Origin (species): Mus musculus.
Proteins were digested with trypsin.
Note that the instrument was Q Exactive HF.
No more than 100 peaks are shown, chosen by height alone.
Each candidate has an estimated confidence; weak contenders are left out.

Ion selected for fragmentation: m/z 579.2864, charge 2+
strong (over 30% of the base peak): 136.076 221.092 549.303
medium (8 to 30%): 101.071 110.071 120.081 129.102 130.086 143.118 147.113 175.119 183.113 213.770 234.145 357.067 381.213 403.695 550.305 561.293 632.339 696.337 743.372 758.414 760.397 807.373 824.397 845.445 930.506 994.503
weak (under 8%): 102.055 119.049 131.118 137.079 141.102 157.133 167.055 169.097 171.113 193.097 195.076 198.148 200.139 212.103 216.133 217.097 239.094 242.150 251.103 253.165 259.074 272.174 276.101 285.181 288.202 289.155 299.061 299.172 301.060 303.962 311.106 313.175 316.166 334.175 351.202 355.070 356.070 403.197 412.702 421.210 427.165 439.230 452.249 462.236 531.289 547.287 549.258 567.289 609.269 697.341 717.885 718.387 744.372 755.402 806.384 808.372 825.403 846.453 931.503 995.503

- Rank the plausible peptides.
  YGIQM(ox)PAFSK 99%

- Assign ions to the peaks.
  imm Q	101.071
imm F	120.081
y1-H2O	129.102
y1-NH3	130.086
imm Y	136.076
imm Y iso1	137.079
internal-PA-CO	141.102
internal-GI-CO	143.118
y1	147.113
internal-PA	169.097
internal-GI	171.113
a2	193.097
y2-H2O	216.133
b2	221.092
y2	234.145
internal-IQ	242.150
internal-QM(ox)	276.101
internal-GIQ	299.172
b3-H2O	316.166
b3	334.175
y3	381.213
internal-PAFS	403.197
y7-H2O++	403.695
y7++	412.702
y4	452.249
b4	462.236
y5-H2O	531.289
precursor-CH4SO++	547.287
y5	549.303
y5 iso1	550.305
b5	609.269
y6-CH4SO	632.339
y6	696.337
y6 iso1	697.341
y7-CH4SO	760.397
y7-H2O	806.384
y7-NH3	807.373
y7-NH3 iso1	808.372
y7	824.397
y7 iso1	825.403
y9-CH4SO	930.506
y9-CH4SO iso1	931.503
y9	994.503
y9 iso1	995.503

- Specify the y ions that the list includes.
  y1, y2, y3, y4, y5, y6, y7 and y9.

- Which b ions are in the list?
  b2, b3, b4 and b5.